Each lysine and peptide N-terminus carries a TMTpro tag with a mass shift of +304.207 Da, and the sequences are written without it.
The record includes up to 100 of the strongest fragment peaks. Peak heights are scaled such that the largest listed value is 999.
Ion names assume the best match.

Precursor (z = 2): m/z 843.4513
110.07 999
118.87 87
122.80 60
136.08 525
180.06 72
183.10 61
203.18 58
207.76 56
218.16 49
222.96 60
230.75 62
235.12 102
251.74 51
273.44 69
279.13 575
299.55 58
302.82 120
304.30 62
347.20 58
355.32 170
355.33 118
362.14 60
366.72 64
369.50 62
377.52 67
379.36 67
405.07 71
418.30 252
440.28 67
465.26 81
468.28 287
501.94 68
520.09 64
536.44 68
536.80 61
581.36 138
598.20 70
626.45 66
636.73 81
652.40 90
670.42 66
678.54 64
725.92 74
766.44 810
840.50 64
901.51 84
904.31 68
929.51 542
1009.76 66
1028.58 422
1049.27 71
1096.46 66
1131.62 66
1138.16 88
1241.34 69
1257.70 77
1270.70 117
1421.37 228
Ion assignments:
| m/z | ion |
|---|---|
| 110.07 | Imm-H |
| 136.08 | Imm-Y |
| 235.12 | internal HP |
| 279.13 | y2 |
| 440.28 | a1 |
| 468.28 | b1 |
| 581.36 | b2 |
| 652.40 | b3 |
| 766.44 | b4 |
| 901.51 | a5 |
| 929.51 | b5 |
| 1028.58 | b6 |
| 1270.70 | b8 |
Putative peptide: YIANYVLEHPY
Estimated confidence: confident
Also possible: none found
Elemental formula: C75[13C]7H117N15[15N]2O21
Theoretical neutral mass: 1684.8785 Da
Mass error: +5.6 ppm
Bond coverage: 8 of 10
Protein: Carboxypeptidase B (Cpb1, B2RS76)
Residues: 405-415
Organism: Mus musculus
Precursor neutral mass: 1684.888 Da
Order taken from the database: L7-E8, P10-Y11

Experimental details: The analysed material came from Mus musculus. The study examines how protein solubility (the insoluble proteome) changes in mouse white adipose tissue with aging. Soluble and insoluble tissue fractions were labeled with 18-plex TMT, pooled into one mix, and analyzed as a series of basic pH reverse phase fractions. Tissue fractions run on short SDS gels, in-gel trypsin digestion, 18-plex TMT labeling, pooling, basic pH reverse phase fractionation; nano C18 90 min gradient, Q Exactive HF data-dependent HCD MS/MS. Conditions of this sample: run type: fraction series; material: white adipose tissue; fraction: basic pH reverse phase fraction 40. Digestion: trypsin. For these measurements the instrument was Q Exactive HF and fragmentation was done by HCD.